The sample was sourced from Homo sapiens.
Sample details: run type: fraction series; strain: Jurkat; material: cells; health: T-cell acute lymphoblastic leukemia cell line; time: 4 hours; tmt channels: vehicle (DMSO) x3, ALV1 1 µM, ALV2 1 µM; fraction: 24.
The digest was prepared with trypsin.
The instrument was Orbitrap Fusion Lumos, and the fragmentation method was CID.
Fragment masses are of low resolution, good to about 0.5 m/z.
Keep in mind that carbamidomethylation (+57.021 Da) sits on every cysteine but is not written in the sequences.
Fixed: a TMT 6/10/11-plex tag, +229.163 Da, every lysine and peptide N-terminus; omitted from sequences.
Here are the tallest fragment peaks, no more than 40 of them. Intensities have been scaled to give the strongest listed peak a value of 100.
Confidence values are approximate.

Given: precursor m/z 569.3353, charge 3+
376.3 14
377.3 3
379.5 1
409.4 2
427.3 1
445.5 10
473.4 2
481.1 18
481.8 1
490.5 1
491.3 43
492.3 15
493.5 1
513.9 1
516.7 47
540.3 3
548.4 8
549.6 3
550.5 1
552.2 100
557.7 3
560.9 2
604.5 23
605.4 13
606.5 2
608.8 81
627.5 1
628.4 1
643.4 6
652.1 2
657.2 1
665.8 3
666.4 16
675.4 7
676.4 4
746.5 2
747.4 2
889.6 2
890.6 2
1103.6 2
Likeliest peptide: DFLAGGVAAAIS[Formyl]K 90%
PTMs: formylation on S12
Chemical formula: C72[13C]8H130N16[15N]2O22
Precursor error: +1.4 ppm
Backbone bonds with an ion: 7 of 12
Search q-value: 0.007
What each peak is: 552.2 b10^2; 608.8 b11^2; 516.7 b9^2; 491.3 y2; 604.5 y3; 481.1 b8^2; 376.3 y1; 445.5 b7^2; 675.4 y4; 676.4 b4; 377.3 y1 iso1; 665.8 b12^2; 746.5 y5; 889.6 b7